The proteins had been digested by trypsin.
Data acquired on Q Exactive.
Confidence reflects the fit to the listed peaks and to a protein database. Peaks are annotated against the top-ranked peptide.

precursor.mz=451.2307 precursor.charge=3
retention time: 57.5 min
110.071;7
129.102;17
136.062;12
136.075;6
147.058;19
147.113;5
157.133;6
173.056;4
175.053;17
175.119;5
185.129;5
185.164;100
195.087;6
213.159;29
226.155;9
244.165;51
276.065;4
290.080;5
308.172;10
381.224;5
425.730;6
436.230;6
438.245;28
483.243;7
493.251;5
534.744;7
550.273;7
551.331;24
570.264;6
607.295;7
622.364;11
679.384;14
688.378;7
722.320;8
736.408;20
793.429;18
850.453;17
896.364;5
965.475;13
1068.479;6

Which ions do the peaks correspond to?
110.071 [imm. H] | 129.102 [y_1-H2O] | 147.058 [int. AC-CO] | 147.113 [y_1] | 157.133 [int. IA-CO] | 173.056 [int. DG] | 175.053 [int. AC] | 185.129 [int. IA] | 185.164 [a_2] | 195.087 [int. GH] | 213.159 [b_2] | 226.155 [y_2-H2O] | 244.165 [y_2] | 276.065 [int. CDG] | 290.080 [int. ACD] | 308.172 [int. LGH] | 381.224 [y_3] | 425.730 [y_10++] | 438.245 [y_4] | 483.243 [y_11++] | 534.744 [y_12++] | 551.331 [y_5] | 570.264 [y_13++] | 622.364 [y_6] | 679.384 [y_7] | 736.408 [y_8] | 793.429 [y_9] | 850.453 [y_10] | 965.475 [y_11] | 1068.479 [y_12]

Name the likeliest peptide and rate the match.
VIACDGGGGALGHPK
Estimated confidence: very high
Close rivals: -